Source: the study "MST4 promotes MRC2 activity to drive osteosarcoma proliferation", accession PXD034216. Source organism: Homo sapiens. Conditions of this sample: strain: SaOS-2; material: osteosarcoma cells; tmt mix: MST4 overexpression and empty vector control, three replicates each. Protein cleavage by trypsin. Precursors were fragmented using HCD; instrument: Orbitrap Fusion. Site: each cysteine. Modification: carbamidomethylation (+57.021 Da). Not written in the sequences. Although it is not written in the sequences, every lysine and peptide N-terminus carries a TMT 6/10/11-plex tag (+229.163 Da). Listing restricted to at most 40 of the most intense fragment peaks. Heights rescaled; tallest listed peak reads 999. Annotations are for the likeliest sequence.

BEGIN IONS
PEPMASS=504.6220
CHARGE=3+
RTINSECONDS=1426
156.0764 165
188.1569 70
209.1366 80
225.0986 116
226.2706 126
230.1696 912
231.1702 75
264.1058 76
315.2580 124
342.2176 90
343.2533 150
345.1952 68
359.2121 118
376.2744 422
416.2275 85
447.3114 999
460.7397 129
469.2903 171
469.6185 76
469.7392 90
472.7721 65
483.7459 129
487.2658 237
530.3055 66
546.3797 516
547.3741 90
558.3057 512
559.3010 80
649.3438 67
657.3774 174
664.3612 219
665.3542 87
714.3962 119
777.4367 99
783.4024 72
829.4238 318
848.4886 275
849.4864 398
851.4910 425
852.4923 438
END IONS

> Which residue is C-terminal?
Lysine, symbol K.

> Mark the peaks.
376.2744: y1 +K; 447.3114: y2 +A; 546.3797: y3 +V; 342.2176: y4²⁺ +H; 345.1952: b1 +D; 416.2275: b2 +A; 487.2658: b3 +A; 558.3057: b4 +A; 657.3774: b5 +V; 714.3962: b6 +G; 829.4238: b7 +N[Deamidated]; 483.7459: b8²⁺ +H; 230.1696: cleaved tag; 231.1702: cleaved tag+i

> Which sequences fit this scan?
DAAAVGN[Deamidated]HVAK
Match confidence: 99%

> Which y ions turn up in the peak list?
y1, y2, y3 and y4.

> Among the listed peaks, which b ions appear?
b1, b2, b3, b4, b5, b6, b7 and b8.

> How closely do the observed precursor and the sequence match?
Calc. m/z 504.6243, error -4.5 ppm.

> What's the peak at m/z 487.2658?
Peak at m/z 487.2658, assigned b3: the first 3 residues (DAA), charge 1+.